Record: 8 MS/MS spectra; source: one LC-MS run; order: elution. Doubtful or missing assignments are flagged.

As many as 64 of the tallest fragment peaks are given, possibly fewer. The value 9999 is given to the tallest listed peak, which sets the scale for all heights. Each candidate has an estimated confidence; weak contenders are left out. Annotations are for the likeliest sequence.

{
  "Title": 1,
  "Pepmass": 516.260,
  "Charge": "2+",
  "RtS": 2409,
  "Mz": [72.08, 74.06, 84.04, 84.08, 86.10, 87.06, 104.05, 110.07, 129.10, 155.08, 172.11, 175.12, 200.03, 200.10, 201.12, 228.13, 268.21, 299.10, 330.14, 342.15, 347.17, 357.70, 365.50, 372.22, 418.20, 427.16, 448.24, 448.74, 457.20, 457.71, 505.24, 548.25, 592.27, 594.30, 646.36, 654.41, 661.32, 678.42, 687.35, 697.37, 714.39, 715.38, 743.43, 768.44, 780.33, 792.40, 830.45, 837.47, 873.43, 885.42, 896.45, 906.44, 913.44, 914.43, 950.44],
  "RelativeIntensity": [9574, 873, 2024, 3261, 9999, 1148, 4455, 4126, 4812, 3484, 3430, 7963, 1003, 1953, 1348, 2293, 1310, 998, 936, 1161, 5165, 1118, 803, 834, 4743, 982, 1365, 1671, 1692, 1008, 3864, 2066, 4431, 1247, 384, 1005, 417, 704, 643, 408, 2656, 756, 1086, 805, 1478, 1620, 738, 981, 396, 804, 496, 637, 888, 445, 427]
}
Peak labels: none
Proposed peptide: none found

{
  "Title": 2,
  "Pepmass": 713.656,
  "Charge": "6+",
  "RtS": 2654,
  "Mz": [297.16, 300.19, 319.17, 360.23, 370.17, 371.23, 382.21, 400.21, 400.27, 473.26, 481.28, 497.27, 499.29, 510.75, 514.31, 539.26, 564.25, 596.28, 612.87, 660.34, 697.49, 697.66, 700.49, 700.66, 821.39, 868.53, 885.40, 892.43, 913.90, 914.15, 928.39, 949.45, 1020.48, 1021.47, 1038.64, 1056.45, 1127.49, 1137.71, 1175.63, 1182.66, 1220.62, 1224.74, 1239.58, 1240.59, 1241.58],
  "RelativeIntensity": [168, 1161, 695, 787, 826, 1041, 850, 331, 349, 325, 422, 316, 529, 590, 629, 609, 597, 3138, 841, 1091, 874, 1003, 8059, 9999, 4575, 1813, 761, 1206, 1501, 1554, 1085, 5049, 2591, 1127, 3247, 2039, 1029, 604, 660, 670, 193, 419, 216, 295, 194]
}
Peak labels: none
Proposed peptide: no peptide assigned
Part of the spectrum fits: NSSVGLIQLNRPK (2+, m/z 713.41): y4+ at 514.31 | y7+ at 868.53 | y9+ at 1038.64 | y10+ at 1137.71 | b11+ at 1182.66 | y11+ at 1224.74

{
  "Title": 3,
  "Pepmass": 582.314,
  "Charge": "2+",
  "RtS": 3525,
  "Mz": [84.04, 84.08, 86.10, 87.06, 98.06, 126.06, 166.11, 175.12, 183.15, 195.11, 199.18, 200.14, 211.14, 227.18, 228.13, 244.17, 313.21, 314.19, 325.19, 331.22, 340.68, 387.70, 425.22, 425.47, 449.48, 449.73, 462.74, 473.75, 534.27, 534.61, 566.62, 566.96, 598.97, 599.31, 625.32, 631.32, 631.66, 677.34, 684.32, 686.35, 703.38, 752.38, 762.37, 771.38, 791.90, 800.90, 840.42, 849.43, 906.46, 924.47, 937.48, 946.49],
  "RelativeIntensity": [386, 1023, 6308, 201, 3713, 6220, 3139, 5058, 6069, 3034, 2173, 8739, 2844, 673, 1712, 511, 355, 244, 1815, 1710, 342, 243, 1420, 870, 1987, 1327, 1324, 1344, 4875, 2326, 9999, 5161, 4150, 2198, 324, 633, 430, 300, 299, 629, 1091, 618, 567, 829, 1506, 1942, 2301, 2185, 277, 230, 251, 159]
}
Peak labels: none
Proposed peptide: unassigned

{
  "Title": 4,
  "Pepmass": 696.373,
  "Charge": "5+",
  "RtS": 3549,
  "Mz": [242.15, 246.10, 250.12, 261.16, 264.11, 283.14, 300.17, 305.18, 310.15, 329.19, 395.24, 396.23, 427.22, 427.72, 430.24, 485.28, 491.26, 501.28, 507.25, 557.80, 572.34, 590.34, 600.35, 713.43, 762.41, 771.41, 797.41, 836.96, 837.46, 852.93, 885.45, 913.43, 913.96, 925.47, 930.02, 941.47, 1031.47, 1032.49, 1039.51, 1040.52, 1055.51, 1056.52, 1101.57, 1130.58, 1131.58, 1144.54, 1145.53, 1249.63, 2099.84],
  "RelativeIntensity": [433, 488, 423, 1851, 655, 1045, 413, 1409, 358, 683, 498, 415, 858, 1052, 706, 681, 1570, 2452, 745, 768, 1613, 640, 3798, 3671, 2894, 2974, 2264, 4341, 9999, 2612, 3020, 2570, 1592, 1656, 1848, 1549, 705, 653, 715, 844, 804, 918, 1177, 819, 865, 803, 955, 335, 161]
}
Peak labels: none
Proposed peptide: unknown

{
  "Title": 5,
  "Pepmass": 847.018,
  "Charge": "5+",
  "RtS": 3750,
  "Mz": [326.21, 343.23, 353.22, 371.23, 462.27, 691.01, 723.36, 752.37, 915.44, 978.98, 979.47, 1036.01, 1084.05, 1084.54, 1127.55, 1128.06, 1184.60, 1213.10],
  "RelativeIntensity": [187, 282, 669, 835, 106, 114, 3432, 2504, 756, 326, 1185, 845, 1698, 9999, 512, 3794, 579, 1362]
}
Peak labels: none
Proposed peptide: unassigned

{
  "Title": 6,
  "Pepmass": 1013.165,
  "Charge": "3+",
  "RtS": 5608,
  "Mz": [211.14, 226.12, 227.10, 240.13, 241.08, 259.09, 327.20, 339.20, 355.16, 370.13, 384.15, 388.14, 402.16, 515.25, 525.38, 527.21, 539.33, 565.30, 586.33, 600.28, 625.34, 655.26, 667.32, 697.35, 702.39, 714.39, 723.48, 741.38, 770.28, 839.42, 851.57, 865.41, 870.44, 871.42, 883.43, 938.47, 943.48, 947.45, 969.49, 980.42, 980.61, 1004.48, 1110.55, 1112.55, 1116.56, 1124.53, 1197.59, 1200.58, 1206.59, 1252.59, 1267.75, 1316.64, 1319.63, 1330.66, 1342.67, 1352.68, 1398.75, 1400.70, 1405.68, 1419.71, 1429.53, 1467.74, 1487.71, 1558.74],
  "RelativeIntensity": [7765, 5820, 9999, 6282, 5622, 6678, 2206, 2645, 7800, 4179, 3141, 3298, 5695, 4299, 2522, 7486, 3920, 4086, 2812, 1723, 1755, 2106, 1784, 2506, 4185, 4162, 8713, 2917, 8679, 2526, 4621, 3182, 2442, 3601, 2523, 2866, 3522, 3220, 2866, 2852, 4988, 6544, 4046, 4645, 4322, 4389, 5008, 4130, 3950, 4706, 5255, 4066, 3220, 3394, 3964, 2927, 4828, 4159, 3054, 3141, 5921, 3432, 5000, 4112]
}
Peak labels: none
Proposed peptide: unidentified

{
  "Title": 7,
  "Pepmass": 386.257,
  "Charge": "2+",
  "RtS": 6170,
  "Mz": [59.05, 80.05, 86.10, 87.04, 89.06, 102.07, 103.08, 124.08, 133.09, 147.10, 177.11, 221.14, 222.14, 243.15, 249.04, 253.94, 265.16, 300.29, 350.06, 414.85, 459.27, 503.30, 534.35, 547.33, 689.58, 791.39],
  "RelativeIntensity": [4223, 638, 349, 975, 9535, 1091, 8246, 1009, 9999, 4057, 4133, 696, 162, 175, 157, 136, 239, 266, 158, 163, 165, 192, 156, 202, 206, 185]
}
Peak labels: none
Proposed peptide: no confident match

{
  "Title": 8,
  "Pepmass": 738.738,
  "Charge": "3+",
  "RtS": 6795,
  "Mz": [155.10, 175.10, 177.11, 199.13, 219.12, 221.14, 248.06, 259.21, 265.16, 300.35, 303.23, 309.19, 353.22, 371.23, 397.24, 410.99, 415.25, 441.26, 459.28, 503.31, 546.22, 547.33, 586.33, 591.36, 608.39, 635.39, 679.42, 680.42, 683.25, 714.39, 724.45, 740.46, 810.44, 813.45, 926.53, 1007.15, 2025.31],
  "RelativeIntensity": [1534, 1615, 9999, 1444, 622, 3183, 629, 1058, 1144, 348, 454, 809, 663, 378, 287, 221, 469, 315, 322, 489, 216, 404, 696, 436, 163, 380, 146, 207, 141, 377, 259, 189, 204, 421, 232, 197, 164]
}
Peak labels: none
Proposed peptide: unassigned

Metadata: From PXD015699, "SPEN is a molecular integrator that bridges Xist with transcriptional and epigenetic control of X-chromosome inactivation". Sampled organism(s): Mus musculus. Conditions of this sample: material: nuclear extract; extract: GFP-trap immunoprecipitate. Enzyme used for proteolysis: trypsin. Tandem mass spectra were obtained on Q Exactive HF-X by means of HCD fragmentation.